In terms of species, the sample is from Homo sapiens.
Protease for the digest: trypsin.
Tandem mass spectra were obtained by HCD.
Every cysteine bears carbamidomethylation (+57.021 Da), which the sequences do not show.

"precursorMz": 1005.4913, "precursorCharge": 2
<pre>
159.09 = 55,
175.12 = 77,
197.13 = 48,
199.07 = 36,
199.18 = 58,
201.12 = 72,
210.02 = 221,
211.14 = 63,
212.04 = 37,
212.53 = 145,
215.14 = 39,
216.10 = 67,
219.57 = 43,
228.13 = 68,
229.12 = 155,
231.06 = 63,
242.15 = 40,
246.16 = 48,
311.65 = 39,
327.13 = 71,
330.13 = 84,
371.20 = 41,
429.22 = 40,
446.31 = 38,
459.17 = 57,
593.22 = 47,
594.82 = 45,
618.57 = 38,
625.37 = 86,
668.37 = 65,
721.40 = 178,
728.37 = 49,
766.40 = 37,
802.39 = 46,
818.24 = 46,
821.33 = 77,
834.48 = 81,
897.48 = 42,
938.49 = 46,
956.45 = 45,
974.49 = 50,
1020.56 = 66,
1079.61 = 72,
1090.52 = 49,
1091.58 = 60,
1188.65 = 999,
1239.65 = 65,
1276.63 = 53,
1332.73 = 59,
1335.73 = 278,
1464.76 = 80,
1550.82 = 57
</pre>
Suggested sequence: DDVESQFPAWISQFLAR at M+1
Probability: 0.90
Modified residues: none; Elemental formula: C92H133N23O28; Monoisotopic mass: 2007.9690 Da; Explained intensity: 58%; Source protein: SUN domain-containing protein 2 (SUN2, Q9UH99); Residues whose order the peaks leave open: S5-Q6, S12-L15
Peak assignments: 159.09 [W immonium], 175.12 [y1], 201.12 [internal IS], 216.10 [internal SQ], 229.12 [internal VE], 231.06 [b2], 246.16 [y2], 330.13 [b3], 459.17 [b4], 594.82 [y10(2+)], 668.37 [y11(2+)], 721.40 [y6], 821.33 [b7], 834.48 [y7], 938.49 [y16-18(2+)], 1020.56 [y8], 1091.58 [y9], 1188.65 [y10], 1335.73 [y11], 1550.82 [y13]